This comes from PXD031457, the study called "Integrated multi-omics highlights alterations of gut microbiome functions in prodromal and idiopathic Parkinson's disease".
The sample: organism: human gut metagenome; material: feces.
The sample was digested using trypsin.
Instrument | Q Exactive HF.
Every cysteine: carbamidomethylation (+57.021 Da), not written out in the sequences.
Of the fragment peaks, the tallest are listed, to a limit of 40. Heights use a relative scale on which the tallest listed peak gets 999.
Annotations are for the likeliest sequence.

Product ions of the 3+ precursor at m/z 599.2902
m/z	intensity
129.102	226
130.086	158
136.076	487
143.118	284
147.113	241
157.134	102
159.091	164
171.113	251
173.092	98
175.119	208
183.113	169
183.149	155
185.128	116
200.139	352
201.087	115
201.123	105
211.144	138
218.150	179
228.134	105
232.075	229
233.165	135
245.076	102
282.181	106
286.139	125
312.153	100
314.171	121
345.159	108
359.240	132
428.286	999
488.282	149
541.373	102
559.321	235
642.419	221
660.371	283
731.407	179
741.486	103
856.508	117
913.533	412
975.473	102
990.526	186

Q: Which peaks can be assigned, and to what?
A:
mz,ion
136.08,imm Y
660.37,y_6
559.32,y_5
232.08,b_2
175.12,y_1
731.41,y_7
488.28,y_4
359.24,y_3
314.17,IAE internal
345.16,b_3
975.47,y_9

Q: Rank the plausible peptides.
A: ACIAEIYDEATAEAIR
P(correct): 99%
Next best: none close

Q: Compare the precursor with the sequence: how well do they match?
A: Computed m/z 599.2892, giving +1.6 ppm error.

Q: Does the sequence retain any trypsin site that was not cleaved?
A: There are none.

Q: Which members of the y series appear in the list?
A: y1, y3, y4, y5, y6, y7 and y9.